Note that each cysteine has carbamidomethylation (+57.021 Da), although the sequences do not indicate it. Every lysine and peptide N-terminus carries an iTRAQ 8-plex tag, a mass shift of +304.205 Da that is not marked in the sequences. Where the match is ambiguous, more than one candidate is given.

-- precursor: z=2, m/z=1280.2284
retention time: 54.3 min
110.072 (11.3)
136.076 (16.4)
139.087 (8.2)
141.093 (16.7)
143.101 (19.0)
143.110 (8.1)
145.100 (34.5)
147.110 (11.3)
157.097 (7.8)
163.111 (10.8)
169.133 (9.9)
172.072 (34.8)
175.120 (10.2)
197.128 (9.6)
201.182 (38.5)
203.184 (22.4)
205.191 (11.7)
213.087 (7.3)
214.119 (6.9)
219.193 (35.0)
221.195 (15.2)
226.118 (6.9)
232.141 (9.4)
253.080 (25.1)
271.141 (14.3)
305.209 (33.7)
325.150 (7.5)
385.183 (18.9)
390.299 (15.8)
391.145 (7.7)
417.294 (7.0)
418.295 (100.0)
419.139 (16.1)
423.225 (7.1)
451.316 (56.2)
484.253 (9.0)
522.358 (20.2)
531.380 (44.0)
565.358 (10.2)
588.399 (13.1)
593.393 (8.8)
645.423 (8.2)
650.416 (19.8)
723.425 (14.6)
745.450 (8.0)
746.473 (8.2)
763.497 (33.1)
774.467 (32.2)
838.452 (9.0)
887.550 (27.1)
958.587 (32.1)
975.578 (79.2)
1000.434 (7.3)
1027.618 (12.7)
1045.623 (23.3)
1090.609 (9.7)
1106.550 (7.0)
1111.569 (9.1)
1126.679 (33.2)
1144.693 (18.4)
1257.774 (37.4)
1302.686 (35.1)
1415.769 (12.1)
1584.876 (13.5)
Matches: {"IIGGELASVLPDDPDLGAAK": 0.99}
Modifications: only the fixed ones | Explained intensity: 55% | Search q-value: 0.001 | Protein match: Endothelin-converting enzyme-like 1 (C7M84_020583, A0A3R7PWD8) | Location: 319-338 | Organism: Penaeus vannamei | Precursor neutral mass: 2558.442 Da
Fragment annotation:
110.072 (11.3) ?
136.076 (16.4) ?
139.087 (8.2) ?
141.093 (16.7) ?
143.101 (19.0) ?
143.110 (8.1) ?
145.100 (34.5) ?
147.110 (11.3) ?
157.097 (7.8) ?
163.111 (10.8) ?
169.133 (9.9) ?
172.072 (34.8) ?
175.120 (10.2) ?
197.128 (9.6) ?
201.182 (38.5) ?
203.184 (22.4) ?
205.191 (11.7) ?
213.087 (7.3) int PD
214.119 (6.9) ?
219.193 (35.0) ?
221.195 (15.2) ?
226.118 (6.9) ?
232.141 (9.4) ?
253.080 (25.1) ?
271.141 (14.3) ?
305.209 (33.7) ?
325.150 (7.5) ?
385.183 (18.9) ?
390.299 (15.8) a_1
391.145 (7.7) ?
417.294 (7.0) ?
418.295 (100.0) b_1
419.139 (16.1) ?
423.225 (7.1) ?
451.316 (56.2) y_1
484.253 (9.0) ?
522.358 (20.2) y_2
531.380 (44.0) b_2
565.358 (10.2) ?
588.399 (13.1) b_3
593.393 (8.8) y_3
645.423 (8.2) b_4
650.416 (19.8) y_4
723.425 (14.6) ?
745.450 (8.0) ?
746.473 (8.2) y_5-NH3
763.497 (33.1) y_5
774.467 (32.2) b_5
838.452 (9.0) ?
887.550 (27.1) b_6
958.587 (32.1) b_7
975.578 (79.2) y_7
1000.434 (7.3) ?
1027.618 (12.7) b_8-H2O
1045.623 (23.3) b_8
1090.609 (9.7) y_8
1106.550 (7.0) ?
1111.569 (9.1) ?
1126.679 (33.2) b_9-H2O
1144.693 (18.4) b_9
1257.774 (37.4) b_10
1302.686 (35.1) y_10
1415.769 (12.1) y_11
1584.876 (13.5) b_13

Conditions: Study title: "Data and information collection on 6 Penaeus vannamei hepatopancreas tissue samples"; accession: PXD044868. Biological source: Penaeus vannamei. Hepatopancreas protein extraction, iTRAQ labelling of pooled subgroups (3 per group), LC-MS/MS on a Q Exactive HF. Recorded for this sample: material: hepatopancreas; treatment: white spot syndrome virus infection; time: 12 h post infection. Proteolysis: trypsin. Instrument for these spectra: Q Exactive HF.